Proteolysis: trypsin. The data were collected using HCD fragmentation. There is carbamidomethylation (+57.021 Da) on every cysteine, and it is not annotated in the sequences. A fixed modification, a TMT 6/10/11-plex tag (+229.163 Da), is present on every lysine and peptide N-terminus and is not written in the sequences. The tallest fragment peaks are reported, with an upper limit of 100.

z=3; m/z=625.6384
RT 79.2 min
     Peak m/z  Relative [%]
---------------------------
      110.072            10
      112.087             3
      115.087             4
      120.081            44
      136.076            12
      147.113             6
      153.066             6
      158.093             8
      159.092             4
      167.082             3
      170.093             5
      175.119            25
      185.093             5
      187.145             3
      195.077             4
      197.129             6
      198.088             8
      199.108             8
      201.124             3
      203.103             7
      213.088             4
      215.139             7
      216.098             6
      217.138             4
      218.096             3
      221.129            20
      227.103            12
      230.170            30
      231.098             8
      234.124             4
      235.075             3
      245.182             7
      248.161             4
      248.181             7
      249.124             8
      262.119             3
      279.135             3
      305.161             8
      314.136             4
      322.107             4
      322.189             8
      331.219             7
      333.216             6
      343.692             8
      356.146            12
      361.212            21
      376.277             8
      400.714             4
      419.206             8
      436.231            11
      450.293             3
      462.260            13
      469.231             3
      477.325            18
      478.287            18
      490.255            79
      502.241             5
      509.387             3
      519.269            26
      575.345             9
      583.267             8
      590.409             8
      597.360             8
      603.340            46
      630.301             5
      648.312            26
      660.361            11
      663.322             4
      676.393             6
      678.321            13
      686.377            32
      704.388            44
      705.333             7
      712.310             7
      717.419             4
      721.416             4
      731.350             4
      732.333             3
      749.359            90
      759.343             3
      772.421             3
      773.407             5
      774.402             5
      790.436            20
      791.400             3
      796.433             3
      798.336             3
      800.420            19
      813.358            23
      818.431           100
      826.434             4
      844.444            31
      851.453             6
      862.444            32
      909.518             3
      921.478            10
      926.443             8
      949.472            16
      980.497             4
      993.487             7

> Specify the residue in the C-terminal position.
Arginine, symbol R.

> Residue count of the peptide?
Length: 13 residues.

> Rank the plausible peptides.
MELTNMLTEM(ox)NFR 99%

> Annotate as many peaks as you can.
Imm-R-NH3 = 112.087, Imm-F = 120.081, y1-NH3+ = 158.093, y1+ = 175.119, internal LT-CO = 187.145, internal LT-H2O = 197.129, internal TN-H2O = 198.088, internal TE-CO = 203.103, internal TE-H2O = 213.088, internal LT = 215.139, internal TN = 216.098, intact tag = 230.170, internal TE = 231.098, internal NF-CO = 234.124, internal NF = 262.119, y2-NH3+ = 305.161, y2+ = 322.189, a1+ = 333.216, b1+ = 361.212, y3-NH3+ = 419.206, y3+ = 436.231, a2+ = 462.260, b2+ = 490.255, y4-CH4SO+ = 519.269, a3+ = 575.345, y4+ = 583.267, b3+ = 603.340, y5-CH4SO+ = 648.312, a4+ = 676.393, b4-H2O+ = 686.377, b4+ = 704.388, y5+ = 712.310, y6-CH4SO+ = 749.359, a5+ = 790.436, b5-H2O+ = 800.420, y6+ = 813.358, b5+ = 818.431, y7-CH4SO+ = 862.444, a6+ = 921.478, y7+ = 926.443, b6+ = 949.472, y8-CH4SO+ = 993.487

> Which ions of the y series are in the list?
y1, y2, y3, y4, y5, y6 and y7.

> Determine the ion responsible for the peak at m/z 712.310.
The ion y5+ accounts for m/z 712.310: the last 5 residues (EMNFR), charge 1+.